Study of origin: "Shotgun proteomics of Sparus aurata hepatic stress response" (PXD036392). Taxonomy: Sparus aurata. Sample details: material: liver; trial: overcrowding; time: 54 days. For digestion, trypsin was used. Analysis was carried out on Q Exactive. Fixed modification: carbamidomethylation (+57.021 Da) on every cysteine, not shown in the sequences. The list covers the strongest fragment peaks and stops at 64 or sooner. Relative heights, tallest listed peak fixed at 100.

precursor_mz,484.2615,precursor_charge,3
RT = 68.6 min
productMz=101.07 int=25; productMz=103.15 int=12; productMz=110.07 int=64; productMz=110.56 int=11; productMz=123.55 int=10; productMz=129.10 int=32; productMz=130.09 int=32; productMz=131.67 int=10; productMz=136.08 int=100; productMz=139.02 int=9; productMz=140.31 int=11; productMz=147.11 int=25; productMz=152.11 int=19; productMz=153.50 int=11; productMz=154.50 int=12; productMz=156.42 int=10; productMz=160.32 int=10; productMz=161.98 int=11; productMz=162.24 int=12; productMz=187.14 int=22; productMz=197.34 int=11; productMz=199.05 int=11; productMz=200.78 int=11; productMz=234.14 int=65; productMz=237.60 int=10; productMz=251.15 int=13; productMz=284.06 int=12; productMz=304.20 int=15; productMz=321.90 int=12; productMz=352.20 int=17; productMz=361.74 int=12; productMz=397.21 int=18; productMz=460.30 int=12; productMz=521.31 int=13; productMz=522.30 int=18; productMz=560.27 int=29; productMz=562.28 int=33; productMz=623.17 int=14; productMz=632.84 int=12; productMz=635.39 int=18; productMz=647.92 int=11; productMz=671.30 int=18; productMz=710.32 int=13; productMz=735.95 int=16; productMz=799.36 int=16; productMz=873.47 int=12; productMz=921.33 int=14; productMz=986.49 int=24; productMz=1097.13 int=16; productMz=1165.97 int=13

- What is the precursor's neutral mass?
  1449.763 Da, which is the difference m/z − 1.00728 multiplied by 3.

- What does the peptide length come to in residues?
  It contains 12 residues.

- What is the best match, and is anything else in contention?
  {"LTLHGLQQYYSK": "confident, 99%"}

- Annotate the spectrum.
  101.07 [imm(Q)], 110.07 [imm(H)], 129.10 [y1-H2O+], 130.09 [y1-NH3+], 136.08 [imm(Y)], 147.11 [y1+], 187.14 [a2+], 234.14 [y2+], 251.15 [int LH], 352.20 [int TLH], 397.21 [y3+], 522.30 [b5+], 560.27 [y4+], 562.28 [y9++], 635.39 [b6+], 671.30 [y5-NH3+], 799.36 [y6-NH3+], 986.49 [y8+]

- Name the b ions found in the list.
  b5 and b6.

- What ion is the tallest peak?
  m/z 136.08 is labelled imm(Y), which refers to the immonium ion of tyrosine.

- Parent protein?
  RNA helicase (DDX39A, A0A671YEA2), residues 280 to 291.